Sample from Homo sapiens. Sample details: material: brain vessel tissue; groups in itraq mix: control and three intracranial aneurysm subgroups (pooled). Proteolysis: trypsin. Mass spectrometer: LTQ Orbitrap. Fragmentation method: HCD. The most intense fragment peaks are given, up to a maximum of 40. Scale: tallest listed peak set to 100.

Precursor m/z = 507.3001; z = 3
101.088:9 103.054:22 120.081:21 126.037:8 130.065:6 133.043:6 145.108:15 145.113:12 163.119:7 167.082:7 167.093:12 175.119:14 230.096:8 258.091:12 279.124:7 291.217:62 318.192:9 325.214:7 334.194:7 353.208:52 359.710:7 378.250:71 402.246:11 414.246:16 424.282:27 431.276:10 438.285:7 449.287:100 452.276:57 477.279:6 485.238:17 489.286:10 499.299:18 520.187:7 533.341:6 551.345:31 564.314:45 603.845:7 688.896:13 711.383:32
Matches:
#1 (+144.10)-GIVEFSGK(+144.10)PAAR 90%
Modified residues: an iTRAQ 4-plex tag on the N-terminus and an iTRAQ 4-plex tag on K8 | Precursor error: +1.5 ppm | Share of listed intensity explained: 9% | Cleavages seen: 3 of 11 | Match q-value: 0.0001 | Protein match: Non-POU domain-containing octamer-binding protein (NONO, Q15233) | Residues: 191-202 | Taxon: Homo sapiens | Neutral mass: 1518.878 Da
Peak identities:
- 120.081: immonium F
- 145.108: tag ion
- 175.119: y1
- 414.246: y4
- 489.286: y8^2